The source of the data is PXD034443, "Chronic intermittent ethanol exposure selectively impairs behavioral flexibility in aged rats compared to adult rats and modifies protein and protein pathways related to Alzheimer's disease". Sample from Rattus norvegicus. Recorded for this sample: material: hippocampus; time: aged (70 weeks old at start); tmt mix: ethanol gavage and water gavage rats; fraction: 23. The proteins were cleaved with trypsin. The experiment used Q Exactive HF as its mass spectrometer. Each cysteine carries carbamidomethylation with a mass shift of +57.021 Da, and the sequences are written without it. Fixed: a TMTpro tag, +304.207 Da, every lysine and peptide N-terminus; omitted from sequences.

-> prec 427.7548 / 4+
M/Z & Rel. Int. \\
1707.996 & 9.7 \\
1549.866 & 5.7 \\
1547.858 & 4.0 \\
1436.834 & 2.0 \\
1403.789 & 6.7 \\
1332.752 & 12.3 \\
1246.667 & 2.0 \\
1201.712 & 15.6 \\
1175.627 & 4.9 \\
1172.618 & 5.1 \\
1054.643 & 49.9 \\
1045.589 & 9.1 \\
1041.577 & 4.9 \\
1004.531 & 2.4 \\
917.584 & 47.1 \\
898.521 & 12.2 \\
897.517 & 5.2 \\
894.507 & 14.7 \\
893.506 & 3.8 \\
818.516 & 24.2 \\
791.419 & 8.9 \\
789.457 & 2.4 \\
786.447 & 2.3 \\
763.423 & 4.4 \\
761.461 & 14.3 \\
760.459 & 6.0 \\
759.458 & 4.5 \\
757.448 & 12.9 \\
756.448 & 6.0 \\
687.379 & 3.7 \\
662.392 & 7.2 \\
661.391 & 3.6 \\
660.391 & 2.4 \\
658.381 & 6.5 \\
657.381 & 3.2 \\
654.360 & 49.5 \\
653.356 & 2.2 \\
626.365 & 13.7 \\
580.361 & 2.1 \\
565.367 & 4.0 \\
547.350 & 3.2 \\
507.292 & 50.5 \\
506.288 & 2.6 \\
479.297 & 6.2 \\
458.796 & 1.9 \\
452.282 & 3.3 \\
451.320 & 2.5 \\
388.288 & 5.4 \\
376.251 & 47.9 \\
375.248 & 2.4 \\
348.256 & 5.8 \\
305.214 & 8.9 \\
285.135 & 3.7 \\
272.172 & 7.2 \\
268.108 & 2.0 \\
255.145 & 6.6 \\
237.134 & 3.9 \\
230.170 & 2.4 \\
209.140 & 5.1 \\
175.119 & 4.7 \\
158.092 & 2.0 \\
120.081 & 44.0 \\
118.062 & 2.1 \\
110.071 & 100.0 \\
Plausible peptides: {"AMFHVNKPR": "99%"}
Calculated mass: 1706.9900 Da
Explained intensity: 74%
Bonds covered: 8 of 8
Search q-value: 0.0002
Protein match: Fetuin-B (Fetub, Q9QX79)
Organism: Rattus norvegicus
Measured neutral mass: 1706.990 Da
Order not shown by the fragments: none
What each peak is: immonium H 110.071 | immonium F 120.081 | y1-NH3 158.092 | y1 175.119 | int. HV-CO 209.140 | int. HV 237.134 | y2-NH3 255.145 | y2 272.172 | int. FH 285.135 | cleaved tag 305.214 | a1 348.256 | b1 376.251 | a2 479.297 | b2 507.292 | int. NK 547.350 | a3 626.365 | b3 654.360 | a4 763.423 | b4 791.419 | y4 818.516 | y5 917.584 | b6 1004.531 | y6 1054.643 | y7 1201.712 | y8 1332.752 | b7 1436.834 | parent 1707.996